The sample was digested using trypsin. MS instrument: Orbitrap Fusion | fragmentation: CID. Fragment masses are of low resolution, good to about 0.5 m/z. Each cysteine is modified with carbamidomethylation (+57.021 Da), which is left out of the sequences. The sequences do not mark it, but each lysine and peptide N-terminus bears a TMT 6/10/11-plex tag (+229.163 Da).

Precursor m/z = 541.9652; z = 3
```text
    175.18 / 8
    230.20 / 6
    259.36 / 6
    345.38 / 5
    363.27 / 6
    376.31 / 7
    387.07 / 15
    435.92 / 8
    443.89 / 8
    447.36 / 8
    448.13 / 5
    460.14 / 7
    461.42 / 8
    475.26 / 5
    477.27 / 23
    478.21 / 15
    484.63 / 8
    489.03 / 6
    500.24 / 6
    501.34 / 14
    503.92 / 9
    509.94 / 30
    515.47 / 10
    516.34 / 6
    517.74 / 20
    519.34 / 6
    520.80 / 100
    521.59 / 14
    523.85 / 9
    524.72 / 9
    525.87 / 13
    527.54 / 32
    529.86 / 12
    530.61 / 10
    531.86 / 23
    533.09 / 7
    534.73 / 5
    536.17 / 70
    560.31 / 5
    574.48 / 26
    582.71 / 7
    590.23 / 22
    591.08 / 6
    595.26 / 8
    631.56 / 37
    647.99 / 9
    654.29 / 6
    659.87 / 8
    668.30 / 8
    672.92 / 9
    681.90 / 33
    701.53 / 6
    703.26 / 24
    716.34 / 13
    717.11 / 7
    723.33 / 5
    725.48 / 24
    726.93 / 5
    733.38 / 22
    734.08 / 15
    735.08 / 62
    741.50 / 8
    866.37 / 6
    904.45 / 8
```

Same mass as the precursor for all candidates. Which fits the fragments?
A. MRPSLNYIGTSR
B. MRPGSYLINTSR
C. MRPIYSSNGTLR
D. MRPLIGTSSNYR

B
Matching b and y ions: 9 for A, 13 for B, 9 for C and 6 for D.

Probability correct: 99%
Marked peaks: 175.18 -> y1; 259.36 -> b2 2+; 363.27 -> y3; 460.14 -> y4-NH3; 461.42 -> b6 2+; 477.27 -> y4 or y8 2+; 500.24 -> b2-NH3; 517.74 -> b7 2+; 536.17 -> p-H2O 3+; 574.48 -> b8 2+; 590.23 -> y5; 591.08 -> y5 iso1; 631.56 -> b9 2+; 654.29 -> b4-NH3; 672.92 -> b10-H2O 2+; 681.90 -> b10 2+; 703.26 -> y6; 716.34 -> b11-H2O 2+; 725.48 -> b11 2+; 866.37 -> y7